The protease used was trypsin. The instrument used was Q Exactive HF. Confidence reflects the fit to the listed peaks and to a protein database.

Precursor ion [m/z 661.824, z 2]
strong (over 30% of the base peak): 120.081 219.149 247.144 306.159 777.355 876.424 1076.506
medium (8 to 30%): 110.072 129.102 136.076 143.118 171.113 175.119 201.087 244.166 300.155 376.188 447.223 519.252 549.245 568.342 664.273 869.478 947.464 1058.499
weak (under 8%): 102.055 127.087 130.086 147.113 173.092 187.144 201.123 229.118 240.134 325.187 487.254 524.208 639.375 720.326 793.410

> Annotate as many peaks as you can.
175.119: y1 +R | 306.159: y2 +M | 876.424: y7 | 947.464: y8 +A | 1076.506: y9 +E | 247.144: b2 +VF | 376.188: b3 +E | 447.223: b4 +A | 1058.499: y9-H2O | 219.149: a2 | 173.092: internal-EA-CO | 201.087: internal-EA | 201.123: internal-LD-CO | 229.118: internal-LD | 102.055: imm E | 120.081: imm F

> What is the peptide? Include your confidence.
VFEAILDNDMR (0.99)

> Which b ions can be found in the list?
b2, b3 and b4.